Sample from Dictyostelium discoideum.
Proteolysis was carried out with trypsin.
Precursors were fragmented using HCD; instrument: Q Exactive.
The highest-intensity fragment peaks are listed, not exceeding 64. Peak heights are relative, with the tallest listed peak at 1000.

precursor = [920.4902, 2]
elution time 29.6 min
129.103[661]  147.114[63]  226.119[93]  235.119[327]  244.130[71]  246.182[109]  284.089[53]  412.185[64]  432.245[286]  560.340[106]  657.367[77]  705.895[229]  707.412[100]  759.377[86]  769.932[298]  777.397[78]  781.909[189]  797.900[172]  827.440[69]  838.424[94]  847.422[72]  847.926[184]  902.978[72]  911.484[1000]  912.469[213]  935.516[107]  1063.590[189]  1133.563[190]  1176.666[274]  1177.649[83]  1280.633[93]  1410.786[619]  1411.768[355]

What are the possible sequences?
EGDKPHLQVEFKGEVK
Match confidence: very strong
Lower-ranked matches: none

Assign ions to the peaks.
129.103 y1-18, 147.114 y1, 235.119 int(PH), 244.130 int(DK), 246.182 y2, 284.089 b3-18, 412.185 b4-18, 432.245 y4, 560.340 y5, 657.367 y11^2, 705.895 y12^2, 707.412 y6, 759.377 b7-18, 769.932 y13^2, 777.397 b7, 797.900 b14^2, 827.440 y14^2, 838.424 b15-18^2, 847.422 b15^2, 911.484 prec-18^2, 935.516 y8, 1063.590 y9, 1133.563 b10, 1176.666 y10, 1280.633 b11, 1410.786 y12

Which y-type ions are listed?
y1, y2, y4, y5, y6, y8, y9, y10, y11, y12, y13 and y14.

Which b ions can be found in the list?
b7, b10, b11, b14 and b15.

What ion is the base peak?
The peak at m/z 911.484 is prec-18^2: the whole peptide after loss of water.

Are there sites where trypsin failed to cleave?
Yes; the enzyme missed 1, after K12.